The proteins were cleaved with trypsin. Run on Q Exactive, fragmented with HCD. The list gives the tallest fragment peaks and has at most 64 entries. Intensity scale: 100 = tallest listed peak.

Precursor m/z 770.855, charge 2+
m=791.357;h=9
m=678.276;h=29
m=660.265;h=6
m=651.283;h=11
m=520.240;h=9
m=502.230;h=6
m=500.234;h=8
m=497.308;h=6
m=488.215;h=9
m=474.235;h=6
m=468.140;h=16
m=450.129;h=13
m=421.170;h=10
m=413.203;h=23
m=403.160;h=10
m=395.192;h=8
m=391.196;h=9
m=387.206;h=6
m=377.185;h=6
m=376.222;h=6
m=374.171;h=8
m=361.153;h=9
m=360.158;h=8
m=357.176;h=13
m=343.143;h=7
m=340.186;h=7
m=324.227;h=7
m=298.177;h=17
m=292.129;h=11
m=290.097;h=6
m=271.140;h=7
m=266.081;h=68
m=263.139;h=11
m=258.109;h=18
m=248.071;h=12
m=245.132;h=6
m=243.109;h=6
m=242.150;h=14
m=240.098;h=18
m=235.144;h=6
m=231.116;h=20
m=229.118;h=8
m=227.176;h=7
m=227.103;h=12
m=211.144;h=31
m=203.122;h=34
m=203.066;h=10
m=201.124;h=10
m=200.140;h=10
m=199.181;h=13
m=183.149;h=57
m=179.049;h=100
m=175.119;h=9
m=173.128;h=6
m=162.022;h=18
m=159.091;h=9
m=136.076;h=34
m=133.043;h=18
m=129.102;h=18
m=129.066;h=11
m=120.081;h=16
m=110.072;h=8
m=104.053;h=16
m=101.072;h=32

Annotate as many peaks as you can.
{"y1+": 179.049, "y2+": 266.081, "y4+": 468.140, "y6+": 678.276, "y7+": 791.357, "b2+": 231.116, "b3+": 360.158, "b4+": 488.215, "b5+": 651.283, "y2-H2O+": 248.071, "y4-H2O+": 450.129, "y6-H2O+": 660.265, "a2+": 203.122, "internal SDS": 290.097, "internal PIS": 298.177, "internal LPI": 324.227, "internal VEQ": 357.176, "internal YVL": 376.222, "internal QYV": 391.196, "internal EQY-H2O": 403.160, "internal PISD": 413.203, "internal EQY": 421.170, "internal PISDS": 500.234, "internal VEQY": 520.240, "immonium Q": 101.072, "immonium M": 104.053, "immonium C(cam)": 133.043, "immonium Y": 136.076}

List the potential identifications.
1. MVEQYVLPISDSC[+57.0215] [99%]

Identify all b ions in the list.
b2, b3, b4 and b5.